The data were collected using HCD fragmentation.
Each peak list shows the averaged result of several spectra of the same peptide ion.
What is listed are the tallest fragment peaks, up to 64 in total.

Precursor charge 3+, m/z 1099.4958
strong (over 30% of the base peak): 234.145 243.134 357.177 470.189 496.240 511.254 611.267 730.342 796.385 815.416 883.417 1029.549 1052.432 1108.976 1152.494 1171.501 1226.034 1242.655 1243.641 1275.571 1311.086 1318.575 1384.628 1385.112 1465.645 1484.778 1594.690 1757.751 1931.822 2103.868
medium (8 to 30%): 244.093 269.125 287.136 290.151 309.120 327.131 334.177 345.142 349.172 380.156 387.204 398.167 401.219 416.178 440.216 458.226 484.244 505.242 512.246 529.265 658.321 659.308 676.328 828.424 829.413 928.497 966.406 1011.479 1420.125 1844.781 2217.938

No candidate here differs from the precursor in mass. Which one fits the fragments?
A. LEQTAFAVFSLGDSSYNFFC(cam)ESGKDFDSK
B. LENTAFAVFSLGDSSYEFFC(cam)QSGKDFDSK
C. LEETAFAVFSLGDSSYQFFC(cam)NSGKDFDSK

It is B, LENTAFAVFSLGDSSYEFFC(cam)QSGKDFDSK.

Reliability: 0.99
Peaks accounted for: 234.145 = y2, 349.172 = y3, 496.240 = y4, 611.267 = y5, 796.385 = y7, 883.417 = y8, 1011.479 = y9, 1171.501 = y10, 1318.575 = y11, 1465.645 = y12, 1594.690 = y13, 1757.751 = y14, 1844.781 = y15, 1931.822 = y16, 966.406 = y16²⁺, 2103.868 = y18, 1052.432 = y18²⁺, 1108.976 = y19²⁺, 1152.494 = y20²⁺, 1226.034 = y21²⁺, 1275.571 = y22²⁺, 1311.086 = y23²⁺, 1384.628 = y24²⁺, 1420.125 = y25²⁺, 243.134 = b2, 357.177 = b3, 458.226 = b4, 529.265 = b5, 676.328 = b6, 440.216 = b4-H2O, 511.254 = b5-H2O, 658.321 = b6-H2O, 659.308 = b6-NH3, 730.342 = b7-NH3, 828.424 = b8-H2O, 829.413 = b8-NH3, 244.093 = int EN, 269.125 = int NTA-H2O, 287.136 = int NTA, 290.151 = int AFA, 327.131 = int ENT-H2O, 334.177 = int VFS, 345.142 = int ENT, 401.219 = int QSGK, 416.178 = int ENTA, 1385.112 = y24²⁺ M+1